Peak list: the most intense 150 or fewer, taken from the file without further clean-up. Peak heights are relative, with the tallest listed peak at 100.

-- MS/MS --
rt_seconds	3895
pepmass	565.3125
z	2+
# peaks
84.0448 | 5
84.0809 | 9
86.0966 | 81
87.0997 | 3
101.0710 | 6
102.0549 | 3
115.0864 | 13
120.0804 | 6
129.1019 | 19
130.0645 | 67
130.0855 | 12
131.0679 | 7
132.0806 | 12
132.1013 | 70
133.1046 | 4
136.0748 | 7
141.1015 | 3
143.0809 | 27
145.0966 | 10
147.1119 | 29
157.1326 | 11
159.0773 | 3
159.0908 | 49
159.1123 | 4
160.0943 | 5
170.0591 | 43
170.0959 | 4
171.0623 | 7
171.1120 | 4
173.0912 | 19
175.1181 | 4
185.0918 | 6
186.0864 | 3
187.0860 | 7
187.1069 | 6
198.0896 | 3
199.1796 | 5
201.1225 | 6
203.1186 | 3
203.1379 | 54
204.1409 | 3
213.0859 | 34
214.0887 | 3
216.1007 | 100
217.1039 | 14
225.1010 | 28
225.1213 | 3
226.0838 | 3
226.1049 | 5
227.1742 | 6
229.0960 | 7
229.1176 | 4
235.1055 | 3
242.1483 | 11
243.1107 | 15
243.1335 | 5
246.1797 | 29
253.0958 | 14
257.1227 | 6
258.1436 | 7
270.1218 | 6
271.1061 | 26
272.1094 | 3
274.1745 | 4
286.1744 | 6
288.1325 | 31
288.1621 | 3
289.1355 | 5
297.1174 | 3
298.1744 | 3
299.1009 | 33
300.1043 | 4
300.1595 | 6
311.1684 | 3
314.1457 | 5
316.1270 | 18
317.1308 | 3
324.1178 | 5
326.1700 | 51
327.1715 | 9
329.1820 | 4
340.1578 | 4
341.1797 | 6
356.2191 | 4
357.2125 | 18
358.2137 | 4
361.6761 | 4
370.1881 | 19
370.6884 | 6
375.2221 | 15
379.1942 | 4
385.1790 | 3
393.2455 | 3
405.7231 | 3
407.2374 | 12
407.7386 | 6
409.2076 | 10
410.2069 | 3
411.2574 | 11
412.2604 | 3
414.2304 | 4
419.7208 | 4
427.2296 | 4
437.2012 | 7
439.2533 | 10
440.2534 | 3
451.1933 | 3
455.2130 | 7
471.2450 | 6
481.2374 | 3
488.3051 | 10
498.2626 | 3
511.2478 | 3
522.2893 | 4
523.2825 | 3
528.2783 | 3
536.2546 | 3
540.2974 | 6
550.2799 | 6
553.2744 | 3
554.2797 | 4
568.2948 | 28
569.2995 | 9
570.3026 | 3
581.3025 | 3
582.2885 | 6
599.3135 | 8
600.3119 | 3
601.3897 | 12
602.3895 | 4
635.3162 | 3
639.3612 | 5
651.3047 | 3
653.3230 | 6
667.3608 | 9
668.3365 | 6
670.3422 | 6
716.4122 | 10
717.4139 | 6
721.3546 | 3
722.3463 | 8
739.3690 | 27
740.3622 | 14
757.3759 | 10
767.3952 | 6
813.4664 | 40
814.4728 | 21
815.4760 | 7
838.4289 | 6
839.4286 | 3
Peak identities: 132.1013 = y1, 203.1379 = y2, 274.1745 = y3, 173.0912 = b2, 286.1744 = b3, 414.2304 = b4, 528.2783 = b5, 599.3135 = b6, 670.3422 = b7, 757.3759 = b8, 511.2478 = b5-NH3, 581.3025 = b6-H2O, 582.2885 = b6-NH3, 653.3230 = b7-NH3, 739.3690 = b8-H2O, 838.4289 = b9-H2O, 145.0966 = a2, 242.1483 = internal-VAA, 257.1227 = internal-NAA, 258.1436 = internal-ASV, 314.1457 = internal-QNA, 329.1820 = internal-AASV, 385.1790 = internal-QNAA, 427.2296 = internal-ALQN, 84.0448 = immonium Q-NH3, 86.0966 = immonium L/I, 101.0710 = immonium Q, 87.0997 = immonium L/I M+1, 133.1046 = y1 M+1, 204.1409 = y2 M+1, 600.3119 = b6 M+1, 839.4286 = b9-H2O M+1
Interpretation: TALQNAASVAAL (very high, 99%)
PTMs: none; Molecular formula: C48H84N14O17; Theoretical neutral mass: 1128.6139 Da; Precursor mass error: -3.0 ppm; Matched intensity: 23%; Protein match: Chaperonin GroEL (groEL, A0A0K2G9S5); Protein positions: 501-512; Taxon: Nitrospira moscoviensis; Observed mass: 1128.610 Da

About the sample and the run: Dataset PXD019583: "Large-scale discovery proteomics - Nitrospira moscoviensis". Material from Nitrospira moscoviensis was analysed. Sample conditions: run type: fraction series; strain: M-1; genome: NZ_CP011801.1; material: cells; medium: NOB mineral salts medium with nitrite; setting: membrane bioreactor, steady state; extract: soluble protein fraction, high pH reversed-phase fractionated; fraction: high pH fraction 3. The proteins had been digested by trypsin. The measurements were made on Q Exactive.